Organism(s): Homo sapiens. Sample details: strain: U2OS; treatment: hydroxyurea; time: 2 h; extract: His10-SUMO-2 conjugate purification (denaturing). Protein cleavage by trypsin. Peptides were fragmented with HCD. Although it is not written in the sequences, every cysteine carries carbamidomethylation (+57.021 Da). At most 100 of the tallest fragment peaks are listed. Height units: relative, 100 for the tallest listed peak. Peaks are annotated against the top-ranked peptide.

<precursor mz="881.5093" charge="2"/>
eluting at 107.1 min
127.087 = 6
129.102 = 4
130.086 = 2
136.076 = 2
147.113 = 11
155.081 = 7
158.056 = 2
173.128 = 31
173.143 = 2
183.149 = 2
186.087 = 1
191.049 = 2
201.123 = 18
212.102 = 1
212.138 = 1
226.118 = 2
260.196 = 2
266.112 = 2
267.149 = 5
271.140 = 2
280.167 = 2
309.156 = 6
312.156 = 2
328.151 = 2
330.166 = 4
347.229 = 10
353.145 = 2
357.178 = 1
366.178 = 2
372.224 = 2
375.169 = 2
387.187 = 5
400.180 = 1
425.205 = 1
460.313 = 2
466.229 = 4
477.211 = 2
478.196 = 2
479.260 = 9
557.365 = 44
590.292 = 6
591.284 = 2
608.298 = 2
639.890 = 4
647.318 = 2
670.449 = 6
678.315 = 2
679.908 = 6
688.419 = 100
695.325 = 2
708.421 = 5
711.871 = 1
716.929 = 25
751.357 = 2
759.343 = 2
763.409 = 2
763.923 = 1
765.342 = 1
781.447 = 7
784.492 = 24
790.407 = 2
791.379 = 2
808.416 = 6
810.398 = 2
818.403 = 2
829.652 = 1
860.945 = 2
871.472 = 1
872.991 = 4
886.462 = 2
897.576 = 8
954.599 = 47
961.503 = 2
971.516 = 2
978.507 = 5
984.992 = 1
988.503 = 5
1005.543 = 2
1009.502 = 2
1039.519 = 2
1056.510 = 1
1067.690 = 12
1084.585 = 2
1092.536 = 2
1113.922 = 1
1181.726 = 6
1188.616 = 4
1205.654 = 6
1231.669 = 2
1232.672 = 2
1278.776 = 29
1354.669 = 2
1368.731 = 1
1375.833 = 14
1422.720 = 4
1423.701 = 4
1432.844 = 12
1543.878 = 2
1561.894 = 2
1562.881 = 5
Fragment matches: y1 147.11 | y2 260.20 | y3 347.23 | y4 460.31 | y5 557.37 | y6 670.45 | y7 784.49 | y8 897.58 | y9 954.60 | y10 1067.69 | y11 1181.73 | y12 1278.78 | y12^2 639.89 | y13 1375.83 | y13^2 688.42 | y14 1432.84 | y14^2 716.93 | y15 1561.89 | y15^2 781.45 | b2 201.12 | b3 330.17 | b4 387.19 | b8 808.42 | b12 1205.65 | y1-H2O 129.10 | y1-NH3 130.09 | y13-NH3^2 679.91 | y14-NH3^2 708.42 | y15-H2O 1543.88 | b3-H2O 312.16 | b5-H2O 466.23 | b7-NH3 678.32 | b8-H2O 790.41 | b10-NH3 961.50 | b12-NH3 1188.62 | a2 173.13 | precursor-NH3^2 872.99 | int(GP-CO) 127.09 | int(GP) 155.08 | int(PN) 212.10 | int(PPN) 309.16 | int(GPPN) 366.18 | int(PPNLG) 479.26
Match: SIEGPPNLGINLPLSIK (99%)
Modified residues: none | Chemical formula: C80H136N20O24 | Share of listed intensity explained: 81% | From protein: Zinc finger protein 532 (ZNF532, Q9HCE3) | Residues: 964-980 | Protein's organism: Homo sapiens | Measured neutral mass: 1761.004 Da